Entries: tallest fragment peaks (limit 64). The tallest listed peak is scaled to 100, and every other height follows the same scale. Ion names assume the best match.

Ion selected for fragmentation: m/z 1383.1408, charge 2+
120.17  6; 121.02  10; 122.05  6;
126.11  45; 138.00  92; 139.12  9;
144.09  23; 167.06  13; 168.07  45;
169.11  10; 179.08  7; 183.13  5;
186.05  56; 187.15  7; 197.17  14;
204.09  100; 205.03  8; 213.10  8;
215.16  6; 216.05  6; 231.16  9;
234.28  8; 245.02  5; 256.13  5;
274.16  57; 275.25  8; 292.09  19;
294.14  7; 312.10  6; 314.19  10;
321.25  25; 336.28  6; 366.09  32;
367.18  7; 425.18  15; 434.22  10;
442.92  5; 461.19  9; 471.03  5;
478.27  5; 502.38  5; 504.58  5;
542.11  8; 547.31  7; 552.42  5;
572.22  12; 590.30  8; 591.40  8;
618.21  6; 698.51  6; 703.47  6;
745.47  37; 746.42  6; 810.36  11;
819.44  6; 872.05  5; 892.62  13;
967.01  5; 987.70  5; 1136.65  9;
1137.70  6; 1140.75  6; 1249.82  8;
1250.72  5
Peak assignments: no ion series assigned
Proposed peptides: unassigned
Observed mass: 2764.267 Da

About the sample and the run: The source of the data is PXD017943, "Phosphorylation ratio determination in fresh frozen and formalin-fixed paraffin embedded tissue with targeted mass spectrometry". Sample species: Homo sapiens. The data come from Orbitrap Fusion Lumos. Fragment m/z values are accurate only to about 0.5.